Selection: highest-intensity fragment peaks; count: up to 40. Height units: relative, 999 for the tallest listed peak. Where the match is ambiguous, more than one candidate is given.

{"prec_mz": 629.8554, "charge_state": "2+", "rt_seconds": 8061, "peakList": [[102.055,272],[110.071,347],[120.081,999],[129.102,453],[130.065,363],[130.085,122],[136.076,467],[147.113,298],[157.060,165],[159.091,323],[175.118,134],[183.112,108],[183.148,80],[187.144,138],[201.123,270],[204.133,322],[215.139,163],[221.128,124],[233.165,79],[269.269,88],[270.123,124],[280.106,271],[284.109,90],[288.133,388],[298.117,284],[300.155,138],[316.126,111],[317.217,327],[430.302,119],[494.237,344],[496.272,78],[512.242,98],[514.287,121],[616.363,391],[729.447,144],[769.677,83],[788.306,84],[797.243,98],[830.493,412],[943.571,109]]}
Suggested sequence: EWLTLGEIIGK
Probability correct: 99%
Modified residues: none
Monoisotopic mass: 1257.6969 Da
Bonds covered: 8 of 10
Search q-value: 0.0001
Order not fixed by the main ion series: E1-W2, G6-E7
Annotation: 102.055 [a1], 129.102 [y1-H2O], 130.085 [y1-NH3], 147.113 [y1], 159.091 [immonium W], 187.144 [int(LT-CO)], 204.133 [y2], 215.139 [int(LT)], 288.133 [a2], 298.117 [b2-H2O], 300.155 [int(LGE)], 316.126 [b2], 317.217 [y3], 430.302 [y4], 512.242 [b4-H2O], 616.363 [y6], 729.447 [y7], 830.493 [y8], 943.571 [y9]

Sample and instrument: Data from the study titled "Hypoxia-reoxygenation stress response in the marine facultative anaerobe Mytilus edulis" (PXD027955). The origin of the sample is Mytilus edulis. Recorded for this sample: material: digestive gland mitochondria; extract: phosphoprotein enrichment; treatment: normoxic control. Peptides were generated by digestion with trypsin. MS/MS acquired on Q Exactive.